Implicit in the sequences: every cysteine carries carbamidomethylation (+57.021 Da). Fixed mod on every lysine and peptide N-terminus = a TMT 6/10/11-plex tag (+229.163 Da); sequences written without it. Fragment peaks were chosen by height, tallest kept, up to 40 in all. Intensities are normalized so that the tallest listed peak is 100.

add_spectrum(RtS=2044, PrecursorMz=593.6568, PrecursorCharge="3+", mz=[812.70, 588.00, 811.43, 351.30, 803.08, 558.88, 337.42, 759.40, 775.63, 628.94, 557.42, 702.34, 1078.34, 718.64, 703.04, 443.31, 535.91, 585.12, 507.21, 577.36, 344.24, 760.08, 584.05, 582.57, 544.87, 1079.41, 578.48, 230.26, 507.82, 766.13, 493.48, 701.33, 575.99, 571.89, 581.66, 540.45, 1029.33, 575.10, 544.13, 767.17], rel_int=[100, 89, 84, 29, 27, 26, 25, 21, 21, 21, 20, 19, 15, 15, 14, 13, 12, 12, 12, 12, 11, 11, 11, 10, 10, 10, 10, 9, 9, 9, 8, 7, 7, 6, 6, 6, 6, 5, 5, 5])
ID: NKPSQGDAFNSR, very strong, 99%
Modified residues: only the fixed ones | Chemical formula: C70[13C]8H125N21[15N]2O24 | Precursor mass error: +0.5 ppm | Source protein: S phase cyclin A-associated protein in the ER (Scaper, F8VQ70) | Species: Mus musculus | Measured neutral mass: 1777.949 Da | Order taken from the database: P3-S4, D7-A8
Fragment assignments: y10 (1078.34); y11++ (718.64); b1 (344.24); b2 (701.33); b2++ (351.30); b4++ (443.31); b5++ (507.21); b6++ (535.91); b8++ (628.94); b9++ (702.34); b10++ (759.40); b11++ (803.08); y5-NH3 (577.36); precursor-H2O+++ (588.00); y10 iso1 (1079.41)

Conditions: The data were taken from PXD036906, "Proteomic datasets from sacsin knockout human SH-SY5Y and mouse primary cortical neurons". Sample: Mus musculus. Enzyme used for proteolysis: trypsin. Fragmentation was carried out by CID. MS2 resolution: low (0.5 m/z tolerance).